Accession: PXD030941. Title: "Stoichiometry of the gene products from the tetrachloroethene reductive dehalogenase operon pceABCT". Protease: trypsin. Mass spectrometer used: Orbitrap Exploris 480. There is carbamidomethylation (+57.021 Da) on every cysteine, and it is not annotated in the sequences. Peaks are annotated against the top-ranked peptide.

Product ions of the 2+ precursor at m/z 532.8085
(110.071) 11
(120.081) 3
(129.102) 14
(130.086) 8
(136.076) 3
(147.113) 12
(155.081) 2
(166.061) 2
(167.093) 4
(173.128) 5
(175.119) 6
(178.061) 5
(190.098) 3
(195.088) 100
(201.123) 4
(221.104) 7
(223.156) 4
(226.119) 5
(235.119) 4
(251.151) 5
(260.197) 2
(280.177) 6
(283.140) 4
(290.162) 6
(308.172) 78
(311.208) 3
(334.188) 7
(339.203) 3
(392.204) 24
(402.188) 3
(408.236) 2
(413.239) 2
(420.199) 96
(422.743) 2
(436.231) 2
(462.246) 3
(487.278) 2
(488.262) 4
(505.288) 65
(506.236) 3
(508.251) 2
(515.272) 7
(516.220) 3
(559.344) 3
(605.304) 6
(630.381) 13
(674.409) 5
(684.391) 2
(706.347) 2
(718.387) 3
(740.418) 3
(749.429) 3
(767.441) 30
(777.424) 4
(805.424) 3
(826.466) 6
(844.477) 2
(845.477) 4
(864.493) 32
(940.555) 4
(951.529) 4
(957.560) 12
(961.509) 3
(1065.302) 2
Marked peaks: [(147.113, "y(1)"), (260.197, "y(2)"), (559.344, "y(5)"), (280.177, "y(5)++"), (630.381, "y(6)"), (767.441, "y(7)"), (864.493, "y(8)"), (951.529, "y(9)"), (201.123, "b(2)"), (706.347, "b(7)"), (805.424, "b(8)"), (129.102, "y(1)-H2O"), (130.086, "y(1)-NH3"), (749.429, "y(7)-H2O"), (488.262, "b(5)-H2O"), (173.128, "a(2)"), (777.424, "a(8)"), (413.239, "int(AEVI)"), (506.236, "int(PHAAE)"), (605.304, "int(PHAAEV)"), (110.071, "Imm-H")]
Proposed peptides:
1. LSPHAAEVIK (99%)
Precursor mass error: -0.1 ppm
Matched intensity: 25%
Cleavages seen: 8 of 9
Precursor neutral mass: 1063.602 Da
Order not fixed by the main ion series: A6-E7